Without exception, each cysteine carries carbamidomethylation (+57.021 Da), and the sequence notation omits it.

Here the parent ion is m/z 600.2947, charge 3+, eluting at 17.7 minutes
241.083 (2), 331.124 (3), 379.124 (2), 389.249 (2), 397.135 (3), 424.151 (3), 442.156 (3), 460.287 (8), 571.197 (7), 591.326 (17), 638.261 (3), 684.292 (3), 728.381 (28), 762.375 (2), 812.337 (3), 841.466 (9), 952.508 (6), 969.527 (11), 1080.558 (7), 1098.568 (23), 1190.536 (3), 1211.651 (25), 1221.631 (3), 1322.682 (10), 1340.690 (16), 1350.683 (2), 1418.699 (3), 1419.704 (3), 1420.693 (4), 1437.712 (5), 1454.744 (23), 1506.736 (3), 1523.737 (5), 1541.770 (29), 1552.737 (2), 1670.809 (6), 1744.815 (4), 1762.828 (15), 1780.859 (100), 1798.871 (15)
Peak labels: 389.25 y3, 460.29 y4, 591.33 y5, 728.38 y6, 841.47 y7, 969.53 y8, 1098.57 y9, 1211.65 y10, 1340.69 y11, 1454.74 y12, 1541.77 y13, 1670.81 y14, 952.51 y8-NH3, 1080.56 y9-H2O, 1322.68 y11-H2O, 1437.71 y12-NH3, 241.08 b2-NH3, 442.16 b4-NH3, 571.20 b5-NH3, 812.34 b7-H2O, 1190.54 b10-H2O, 1798.87 parent, 331.12 int. ESN
Best candidate: QESNELEQIHMALTR [almost certain, 99%]
Theoretical neutral mass: 1797.8679 Da | Matched intensity: 62% | Bonds covered: 12 of 14 | Taxon: Akkermansia muciniphila | Residues whose order the peaks leave open: L13-R15

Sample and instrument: The sample derives from Akkermansia muciniphila ATCC BAA-835. Recorded for this sample: strain: ATCC BAA-835; treatment: monoculture; medium: BHI base medium; material: cell pellet; time: 24 h. The sample was digested using trypsin. Run on timsTOF Pro.